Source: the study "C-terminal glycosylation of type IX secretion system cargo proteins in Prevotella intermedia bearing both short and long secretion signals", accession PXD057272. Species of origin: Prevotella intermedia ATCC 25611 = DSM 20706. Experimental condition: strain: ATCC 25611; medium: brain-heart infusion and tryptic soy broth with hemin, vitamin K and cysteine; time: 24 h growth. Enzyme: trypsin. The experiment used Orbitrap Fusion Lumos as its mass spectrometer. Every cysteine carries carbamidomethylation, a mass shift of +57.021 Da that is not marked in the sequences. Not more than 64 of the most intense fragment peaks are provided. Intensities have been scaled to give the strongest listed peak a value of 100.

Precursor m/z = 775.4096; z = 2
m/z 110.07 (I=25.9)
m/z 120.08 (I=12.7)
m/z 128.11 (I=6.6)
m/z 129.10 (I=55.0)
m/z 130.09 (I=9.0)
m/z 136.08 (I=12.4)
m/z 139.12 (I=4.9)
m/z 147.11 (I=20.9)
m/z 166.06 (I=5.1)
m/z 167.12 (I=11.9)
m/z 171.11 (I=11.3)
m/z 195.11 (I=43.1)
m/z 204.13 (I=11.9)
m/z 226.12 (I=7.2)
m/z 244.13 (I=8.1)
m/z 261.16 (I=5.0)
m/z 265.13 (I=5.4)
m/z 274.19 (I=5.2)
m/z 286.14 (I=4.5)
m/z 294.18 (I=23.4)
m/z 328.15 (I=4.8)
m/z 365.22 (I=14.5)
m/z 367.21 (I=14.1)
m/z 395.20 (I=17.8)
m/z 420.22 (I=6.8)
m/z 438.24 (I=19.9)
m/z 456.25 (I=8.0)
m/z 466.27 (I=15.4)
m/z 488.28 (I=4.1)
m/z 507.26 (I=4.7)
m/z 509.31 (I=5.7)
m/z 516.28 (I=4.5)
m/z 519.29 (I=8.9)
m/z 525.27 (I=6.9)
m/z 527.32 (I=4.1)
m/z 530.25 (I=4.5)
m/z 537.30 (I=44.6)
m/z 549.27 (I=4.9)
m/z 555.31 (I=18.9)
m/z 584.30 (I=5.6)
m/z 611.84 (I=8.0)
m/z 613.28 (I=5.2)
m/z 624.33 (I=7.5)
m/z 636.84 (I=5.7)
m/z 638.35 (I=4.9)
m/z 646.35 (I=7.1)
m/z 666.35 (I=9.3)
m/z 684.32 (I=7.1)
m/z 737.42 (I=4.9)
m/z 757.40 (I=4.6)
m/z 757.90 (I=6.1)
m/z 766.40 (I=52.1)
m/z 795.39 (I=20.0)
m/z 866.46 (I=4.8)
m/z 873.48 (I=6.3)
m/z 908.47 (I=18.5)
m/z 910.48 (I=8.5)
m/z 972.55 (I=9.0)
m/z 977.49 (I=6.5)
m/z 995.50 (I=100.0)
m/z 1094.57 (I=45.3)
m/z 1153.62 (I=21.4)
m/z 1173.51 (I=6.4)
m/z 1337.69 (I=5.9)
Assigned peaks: immonium F = 120.08, a(1) = 128.11, y(1)-H2O = 129.10, y(1)-NH3 = 130.09, y(1) = 147.11, b(2)-H2O = 195.11, internal-DK = 244.13, y(2) = 294.18, b(3) = 328.15, y(3) = 365.22, b(4)-H2O = 438.24, b(4) = 456.25, y(4) = 466.27, b(9)++ = 507.26, y(5)-H2O = 519.29, a(5) = 527.32, y(5) = 537.30, b(5) = 555.31, b(11)-H2O++ = 584.30, y(11)++ = 611.84, b(6)-H2O = 624.33, y(6) = 666.35, b(7)-H2O = 737.42, prec-H2O++ = 766.40, y(7) = 795.39, b(8)-H2O = 866.46, y(8) = 908.47, y(9)-H2O = 977.49, y(9) = 995.50, y(10) = 1094.57, y(12) = 1337.69
Sequence: (+42.01)-LGDKVSIEEATAFK
Confidence in the match: high
PTMs: acetylation on the N-terminus
Calculated monoisotopic mass: 1548.8035 Da
Intensity explained: 69%
Cleavages seen: 12 of 13
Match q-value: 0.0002
Residues the ladder does not order: L1-G2